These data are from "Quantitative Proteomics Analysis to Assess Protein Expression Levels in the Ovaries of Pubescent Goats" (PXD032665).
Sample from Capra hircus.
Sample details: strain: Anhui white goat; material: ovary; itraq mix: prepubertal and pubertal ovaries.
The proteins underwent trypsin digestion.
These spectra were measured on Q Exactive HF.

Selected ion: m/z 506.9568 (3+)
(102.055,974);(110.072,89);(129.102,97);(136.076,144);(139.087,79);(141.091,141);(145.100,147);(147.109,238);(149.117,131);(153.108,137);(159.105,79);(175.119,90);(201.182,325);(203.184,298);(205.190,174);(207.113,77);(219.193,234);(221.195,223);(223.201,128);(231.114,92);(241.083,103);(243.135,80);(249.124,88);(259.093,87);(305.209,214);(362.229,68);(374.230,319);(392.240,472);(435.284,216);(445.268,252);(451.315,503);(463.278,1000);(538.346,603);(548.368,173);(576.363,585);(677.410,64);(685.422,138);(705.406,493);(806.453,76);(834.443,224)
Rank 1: [iTRAQ8plex]-SALEEFSK[iTRAQ8plex]
Confidence in the match: 0.99
Monoisotopic mass: 1517.8551 Da
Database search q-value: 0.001
Neutral mass: 1517.849 Da
Fragment annotation:
463.28 b2
102.06 immonium E
538.35 y2
576.36 b3
451.32 y1
705.41 b4
392.24 b1
445.27 b2-H2O
834.44 b5
435.28 a2
305.21 cleaved tag
548.37 a3
685.42 y3
806.45 a5
677.41 a4